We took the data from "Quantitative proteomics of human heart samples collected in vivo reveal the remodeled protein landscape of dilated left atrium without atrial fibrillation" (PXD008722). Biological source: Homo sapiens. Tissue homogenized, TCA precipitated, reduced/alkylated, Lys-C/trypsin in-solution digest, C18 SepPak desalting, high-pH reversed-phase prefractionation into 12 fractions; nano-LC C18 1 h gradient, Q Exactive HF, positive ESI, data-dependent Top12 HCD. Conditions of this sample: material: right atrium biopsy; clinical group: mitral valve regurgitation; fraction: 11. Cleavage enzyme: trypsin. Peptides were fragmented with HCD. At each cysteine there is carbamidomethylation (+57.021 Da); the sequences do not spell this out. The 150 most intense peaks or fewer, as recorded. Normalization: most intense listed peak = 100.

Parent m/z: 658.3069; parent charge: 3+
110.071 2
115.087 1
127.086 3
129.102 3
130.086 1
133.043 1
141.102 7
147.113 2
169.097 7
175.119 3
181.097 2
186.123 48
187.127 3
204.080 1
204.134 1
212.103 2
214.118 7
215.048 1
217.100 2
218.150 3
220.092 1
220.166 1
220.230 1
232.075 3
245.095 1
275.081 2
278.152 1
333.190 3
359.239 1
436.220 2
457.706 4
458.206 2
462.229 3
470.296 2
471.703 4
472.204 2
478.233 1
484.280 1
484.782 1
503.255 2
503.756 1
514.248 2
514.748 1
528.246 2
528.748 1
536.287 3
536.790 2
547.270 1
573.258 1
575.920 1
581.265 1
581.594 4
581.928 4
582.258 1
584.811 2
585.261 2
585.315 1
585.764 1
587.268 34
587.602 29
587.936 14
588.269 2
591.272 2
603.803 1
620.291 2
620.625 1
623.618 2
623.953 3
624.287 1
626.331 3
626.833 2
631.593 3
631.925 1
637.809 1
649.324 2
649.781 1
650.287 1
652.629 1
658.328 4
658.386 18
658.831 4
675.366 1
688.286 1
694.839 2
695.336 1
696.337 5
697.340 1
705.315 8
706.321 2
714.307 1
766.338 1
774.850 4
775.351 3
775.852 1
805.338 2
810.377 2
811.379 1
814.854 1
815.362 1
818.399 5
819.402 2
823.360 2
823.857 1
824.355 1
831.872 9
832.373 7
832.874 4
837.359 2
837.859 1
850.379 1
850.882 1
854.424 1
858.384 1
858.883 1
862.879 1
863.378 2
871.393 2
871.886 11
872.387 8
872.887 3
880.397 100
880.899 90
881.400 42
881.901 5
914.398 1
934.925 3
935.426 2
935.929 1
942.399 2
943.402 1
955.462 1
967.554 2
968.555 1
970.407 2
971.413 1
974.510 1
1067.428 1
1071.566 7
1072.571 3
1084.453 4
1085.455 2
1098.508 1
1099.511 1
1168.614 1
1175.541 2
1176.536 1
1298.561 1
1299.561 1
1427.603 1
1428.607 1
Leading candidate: NVPNCGRGYHLNEEGTR 0.99
Share of listed intensity explained: 71% | Cleavages seen: 13 of 16 | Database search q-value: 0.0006 | Protein match: Fibulin-1 (FBLN1, P23142) | Position in protein: 337-353 | Taxon: Homo sapiens | Measured neutral mass: 1971.899 Da | Residues the ladder does not order: G6-R7, G8-Y9, G15-T16
Fragment annotation:
880.40,y15 2+
880.90,y15 2+ isotope
186.12,a2
881.40,y15 2+ 2nd isotope
587.27,y15 3+
587.60,y15 3+ isotope
587.94,y15 3+ 2nd isotope
871.89,y15-NH3 2+
831.87,y14 2+
705.32,y6
872.39,y15-NH3 2+ isotope
832.37,y14 2+ isotope
214.12,b2
818.40,y7
881.90,y15 2+ 3rd isotope
774.85,y13 2+
832.87,y14 2+ 2nd isotope
333.19,y3
872.89,y15-NH3 2+ 2nd isotope
462.23,y4
187.13,a2 isotope
175.12,y1
775.35,y13 2+ isotope
110.07,imm H
871.39,y15-H2O 2+
706.32,y6 isotope
819.40,y7 isotope
514.25,int. RGYH
588.27,y15 3+ 3rd isotope
591.27,y5
823.36,y14-NH3 2+
212.10,int. PN
620.29,y16 3+
275.08,int. NC
1175.54,y10
694.84,y12 2+
775.85,y13 2+ 2nd isotope
955.46,y8
478.23,y8 2+
823.86,y14-NH3 2+ isotope
695.34,y12 2+ isotope
824.36,y14-NH3 2+ 2nd isotope
688.29,y6-NH3
766.34,y13-NH3 2+
620.63,y16 3+ isotope
652.63,parent-NH3 3+
1176.54,y10 isotope
133.04,imm C(cam)
573.26,y5-H2O
Probable co-eluting peptide: M[+15.9949]PPGEIKVDDAK [z=2] - y1 147.11, y2 218.15, b2 245.10, y5 547.27, y6 675.37, y9 974.51, y10 1071.57, b10 1098.51, y11 1168.61